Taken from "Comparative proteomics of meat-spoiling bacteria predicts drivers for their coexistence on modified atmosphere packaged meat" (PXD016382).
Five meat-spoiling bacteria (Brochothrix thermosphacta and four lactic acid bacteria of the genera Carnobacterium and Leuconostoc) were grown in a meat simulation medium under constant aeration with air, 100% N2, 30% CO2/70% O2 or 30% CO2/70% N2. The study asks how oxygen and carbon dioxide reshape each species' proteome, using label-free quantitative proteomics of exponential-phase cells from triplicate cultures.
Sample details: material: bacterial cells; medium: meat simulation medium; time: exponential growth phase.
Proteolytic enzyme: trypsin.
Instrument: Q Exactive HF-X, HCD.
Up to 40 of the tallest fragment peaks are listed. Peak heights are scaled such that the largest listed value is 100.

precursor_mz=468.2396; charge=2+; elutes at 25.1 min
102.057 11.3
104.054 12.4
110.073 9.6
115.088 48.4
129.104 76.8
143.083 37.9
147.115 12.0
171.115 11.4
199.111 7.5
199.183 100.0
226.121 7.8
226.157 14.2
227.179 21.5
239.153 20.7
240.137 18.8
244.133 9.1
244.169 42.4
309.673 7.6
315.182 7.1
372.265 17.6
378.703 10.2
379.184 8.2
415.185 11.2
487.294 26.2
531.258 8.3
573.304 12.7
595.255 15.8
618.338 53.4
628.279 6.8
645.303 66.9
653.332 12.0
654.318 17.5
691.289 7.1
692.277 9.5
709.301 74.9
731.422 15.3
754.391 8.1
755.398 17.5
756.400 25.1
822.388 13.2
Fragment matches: Imm-M at 104.054 | a_2+ at 199.183 | b_2+ at 227.179 | y_5+ at 595.255 | y_6-H2O+ at 691.289 | y_6-NH3+ at 692.277 | y_6+ at 709.301 | y_7+ at 822.388
Candidates:
  IINTDM[Oxidation]GR: 90%
Modifications: oxidation on M6 | Monoisotopic mass: 934.4542 Da | Mass error: +11.1 ppm | Intensity explained: 28% | Bonds covered: 3 of 7 | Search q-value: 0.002 | Neutral mass: 934.465 Da